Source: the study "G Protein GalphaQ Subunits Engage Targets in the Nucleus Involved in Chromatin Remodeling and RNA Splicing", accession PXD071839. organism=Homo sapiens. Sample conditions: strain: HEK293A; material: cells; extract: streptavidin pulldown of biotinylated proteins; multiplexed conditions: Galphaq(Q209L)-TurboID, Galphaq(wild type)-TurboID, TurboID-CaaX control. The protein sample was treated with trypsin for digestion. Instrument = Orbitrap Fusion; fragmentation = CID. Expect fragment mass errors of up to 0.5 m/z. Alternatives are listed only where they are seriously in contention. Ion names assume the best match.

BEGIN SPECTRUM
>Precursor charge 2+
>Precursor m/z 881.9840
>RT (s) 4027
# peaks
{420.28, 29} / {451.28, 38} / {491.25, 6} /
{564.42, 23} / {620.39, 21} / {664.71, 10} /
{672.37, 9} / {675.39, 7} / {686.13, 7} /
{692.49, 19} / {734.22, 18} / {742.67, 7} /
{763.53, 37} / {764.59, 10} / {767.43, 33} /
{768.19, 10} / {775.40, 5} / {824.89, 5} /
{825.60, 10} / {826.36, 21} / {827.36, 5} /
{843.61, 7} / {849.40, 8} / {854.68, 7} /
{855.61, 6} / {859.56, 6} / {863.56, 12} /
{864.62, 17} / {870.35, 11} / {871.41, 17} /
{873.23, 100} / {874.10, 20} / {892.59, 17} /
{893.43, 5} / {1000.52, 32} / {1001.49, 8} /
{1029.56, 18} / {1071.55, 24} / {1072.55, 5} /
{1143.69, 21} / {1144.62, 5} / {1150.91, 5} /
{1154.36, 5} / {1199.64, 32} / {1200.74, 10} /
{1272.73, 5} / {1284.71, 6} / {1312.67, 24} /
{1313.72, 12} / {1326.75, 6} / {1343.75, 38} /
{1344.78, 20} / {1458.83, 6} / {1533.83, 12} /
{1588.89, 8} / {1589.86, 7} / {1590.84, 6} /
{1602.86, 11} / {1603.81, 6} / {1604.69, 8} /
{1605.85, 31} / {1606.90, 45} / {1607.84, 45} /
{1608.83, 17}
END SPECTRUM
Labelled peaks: 451.28 (y1), 564.42 (y2), 692.49 (y3), 763.53 (y4), 892.59 (y5), 1029.56 (y6), 1143.69 (y7), 1272.73 (y8), 1343.75 (y9), 672.37 (y9^2+), 420.28 (b1), 491.25 (b2), 620.39 (b3), 871.41 (b5), 1000.52 (b6), 1071.55 (b7), 1199.64 (b8), 1312.67 (b9), 675.39 (y3-NH3), 1326.75 (y9-NH3), 1284.71 (a9), 873.23 (prec-H2O^2+), 764.59 (y4 13C), 893.43 (y5 13C), 1001.49 (b6 13C), 1072.55 (b7 13C), 1144.62 (y7 13C), 1200.74 (b8 13C), 1313.72 (b9 13C), 1344.78 (y9 13C)
Rank 1: (tmtpro)-DAENHEAQLK(tmtpro) [0.99]
Modifications: a TMTpro tag on the N-terminus and a TMTpro tag on K10
Elemental formula: C63[13C]14H125N17[15N]4O25
Theoretical neutral mass: 1761.9507 Da
Precursor error: +1.6 ppm
Protein's organism: Homo sapiens
Observed mass: 1761.953 Da